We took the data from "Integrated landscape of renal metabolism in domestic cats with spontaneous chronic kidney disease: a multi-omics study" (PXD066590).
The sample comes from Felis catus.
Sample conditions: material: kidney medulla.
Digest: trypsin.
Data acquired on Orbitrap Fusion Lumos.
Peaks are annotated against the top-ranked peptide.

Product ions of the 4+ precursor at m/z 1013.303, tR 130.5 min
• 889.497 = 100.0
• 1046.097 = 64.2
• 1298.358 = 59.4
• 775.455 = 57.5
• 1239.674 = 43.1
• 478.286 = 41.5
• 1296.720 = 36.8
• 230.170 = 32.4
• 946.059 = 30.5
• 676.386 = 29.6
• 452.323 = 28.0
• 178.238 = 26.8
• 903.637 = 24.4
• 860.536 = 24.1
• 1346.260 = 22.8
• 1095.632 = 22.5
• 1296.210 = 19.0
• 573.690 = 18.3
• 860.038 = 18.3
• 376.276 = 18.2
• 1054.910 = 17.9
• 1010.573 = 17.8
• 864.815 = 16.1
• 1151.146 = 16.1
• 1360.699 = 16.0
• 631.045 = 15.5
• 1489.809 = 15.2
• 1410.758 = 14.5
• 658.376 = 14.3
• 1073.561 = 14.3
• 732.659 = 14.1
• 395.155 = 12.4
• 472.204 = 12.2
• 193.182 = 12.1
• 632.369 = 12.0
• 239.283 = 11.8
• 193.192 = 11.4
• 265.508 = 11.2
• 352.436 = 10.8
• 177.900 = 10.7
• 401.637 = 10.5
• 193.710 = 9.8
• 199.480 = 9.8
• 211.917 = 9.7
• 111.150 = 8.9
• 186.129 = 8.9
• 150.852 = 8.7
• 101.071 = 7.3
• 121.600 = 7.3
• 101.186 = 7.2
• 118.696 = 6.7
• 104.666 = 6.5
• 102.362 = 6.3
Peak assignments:
* 376.276 = y1
* 903.637 = y4
* 452.323 = y4++
* 860.038 = y9++
* 573.690 = y9+++
* 946.059 = y11++
* 631.045 = y11+++
* 1010.573 = y12++
* 1046.097 = y13++
* 1095.632 = y14++
* 1239.674 = y16++
* 1296.210 = y17++
* 478.286 = b2
* 676.386 = b4
* 775.455 = b5
* 889.497 = b6
* 1360.699 = b11
* 1151.146 = y15-NH3++
* 658.376 = b4-H2O
* 472.204 = internal-PSTGE
* 101.071 = imm(Q)
* 230.170 = whole tag
* 860.536 = y9++ isotope
* 1296.720 = y17++ isotope
Top hit: [TMT6plex]-TFPTVNPSTGEVIC[Carbamidomethyl]QVAEGDK[TMT6plex]EDVDK[TMT6plex]AVK[TMT6plex]
Conf.: very strong
Modifications: a TMT 6/10/11-plex tag on the N-terminus, carbamidomethylation on C14, a TMT 6/10/11-plex tag on K21, a TMT 6/10/11-plex tag on K26 and a TMT 6/10/11-plex tag on K29; Chemical formula: C166[13C]16H297N39[15N]4O57S; Bonds covered: 14 of 28; Taxon: Felis catus; Residues whose order the peaks leave open: T1-F2, P3-T4, P7-E11, C14-Q15, G19-D20, K21-D25, K26-V28